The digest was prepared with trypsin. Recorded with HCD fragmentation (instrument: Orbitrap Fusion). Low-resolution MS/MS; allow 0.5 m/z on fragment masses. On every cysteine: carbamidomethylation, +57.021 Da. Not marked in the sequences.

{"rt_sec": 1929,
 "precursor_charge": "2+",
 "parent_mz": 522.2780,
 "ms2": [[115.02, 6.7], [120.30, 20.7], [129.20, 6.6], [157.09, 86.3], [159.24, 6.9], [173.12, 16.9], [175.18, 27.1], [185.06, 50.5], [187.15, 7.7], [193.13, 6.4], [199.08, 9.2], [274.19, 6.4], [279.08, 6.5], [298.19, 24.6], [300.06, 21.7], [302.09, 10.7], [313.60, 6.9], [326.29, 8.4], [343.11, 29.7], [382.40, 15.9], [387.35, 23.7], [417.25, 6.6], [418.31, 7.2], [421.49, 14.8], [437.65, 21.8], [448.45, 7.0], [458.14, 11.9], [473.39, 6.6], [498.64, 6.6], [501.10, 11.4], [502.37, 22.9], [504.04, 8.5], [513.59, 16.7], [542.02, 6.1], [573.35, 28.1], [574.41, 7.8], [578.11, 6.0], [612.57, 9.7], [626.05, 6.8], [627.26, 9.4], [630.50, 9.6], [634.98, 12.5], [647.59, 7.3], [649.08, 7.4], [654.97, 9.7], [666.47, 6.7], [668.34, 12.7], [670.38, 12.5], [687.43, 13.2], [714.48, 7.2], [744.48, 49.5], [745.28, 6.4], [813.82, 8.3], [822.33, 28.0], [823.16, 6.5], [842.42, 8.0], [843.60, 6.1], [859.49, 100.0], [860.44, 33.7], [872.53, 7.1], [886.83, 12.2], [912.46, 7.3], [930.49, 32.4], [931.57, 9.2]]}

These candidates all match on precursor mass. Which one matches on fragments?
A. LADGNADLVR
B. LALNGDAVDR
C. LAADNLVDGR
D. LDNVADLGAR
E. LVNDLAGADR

Choose A, LADGNADLVR. Matched fragment ions of the b and y series: 12 for A, 6 for B, 4 for C, 5 for D and 5 for E.

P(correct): 0.99
Fragment matches:
157.09  a2
175.18  y1
185.06  b2
274.19  y2
387.35  y3
502.37  y4
513.59  precursor-H2O²⁺
573.35  y5
574.41  y5+i
670.38  y6-NH3
687.43  y6
744.48  y7
842.42  y8-NH3
859.49  y8
860.44  y8+i
912.46  y9-H2O
930.49  y9
931.57  y9+i